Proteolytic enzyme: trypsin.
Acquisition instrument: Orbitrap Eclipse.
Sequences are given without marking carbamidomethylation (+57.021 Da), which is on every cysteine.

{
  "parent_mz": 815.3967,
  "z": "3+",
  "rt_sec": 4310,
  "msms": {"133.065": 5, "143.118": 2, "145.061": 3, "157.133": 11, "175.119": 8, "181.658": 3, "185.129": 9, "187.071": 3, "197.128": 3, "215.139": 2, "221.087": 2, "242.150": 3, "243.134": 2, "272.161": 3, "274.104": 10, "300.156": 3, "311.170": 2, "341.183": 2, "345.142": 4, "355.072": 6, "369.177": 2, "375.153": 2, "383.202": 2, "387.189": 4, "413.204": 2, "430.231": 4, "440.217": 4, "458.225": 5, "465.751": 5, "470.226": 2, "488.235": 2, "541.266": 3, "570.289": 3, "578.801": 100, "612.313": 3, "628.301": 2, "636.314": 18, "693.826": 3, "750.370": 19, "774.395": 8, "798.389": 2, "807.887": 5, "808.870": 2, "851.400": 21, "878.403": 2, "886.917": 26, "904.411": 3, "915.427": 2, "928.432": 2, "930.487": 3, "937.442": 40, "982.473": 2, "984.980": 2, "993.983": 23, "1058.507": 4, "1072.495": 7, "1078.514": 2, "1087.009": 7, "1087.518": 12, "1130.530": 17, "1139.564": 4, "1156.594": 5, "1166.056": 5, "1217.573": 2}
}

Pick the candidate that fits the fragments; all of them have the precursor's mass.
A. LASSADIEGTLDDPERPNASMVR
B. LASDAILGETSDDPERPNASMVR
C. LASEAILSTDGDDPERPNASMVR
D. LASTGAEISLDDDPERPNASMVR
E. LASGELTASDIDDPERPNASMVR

Option E: LASGELTASDIDDPERPNASMVR.

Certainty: confident
Assignments: 175.119 (y1), 774.395 (y7), 930.487 (y8), 465.751 (y8++), 1156.594 (y10), 578.801 (y10++), 636.314 (y11++), 693.826 (y12++), 750.370 (y13++), 807.887 (y14++), 851.400 (y15++), 886.917 (y16++), 937.442 (y17++), 993.983 (y18++), 1058.507 (y19++), 1087.009 (y20++), 1130.530 (y21++), 1166.056 (y22++), 185.129 (b2), 272.161 (b3), 458.225 (b5), 1139.564 (y10-NH3), 570.289 (y10-NH3++), 878.403 (y16-NH3++), 928.432 (y17-H2O++), 984.980 (y18-H2O++), 1078.514 (y20-NH3++), 311.170 (b4-H2O), 440.217 (b5-H2O), 157.133 (a2), 430.231 (a5), 145.061 (int. SG), 187.071 (int. GE), 197.128 (int. LT-H2O), 215.139 (int. LT), 243.134 (int. EL), 274.104 (int. SGE), 300.156 (int. GEL), 345.142 (int. ASGE), 375.153 (int. TASD), 383.202 (int. PER), 387.189 (int. SGEL), 1087.518 (y20++ 13C)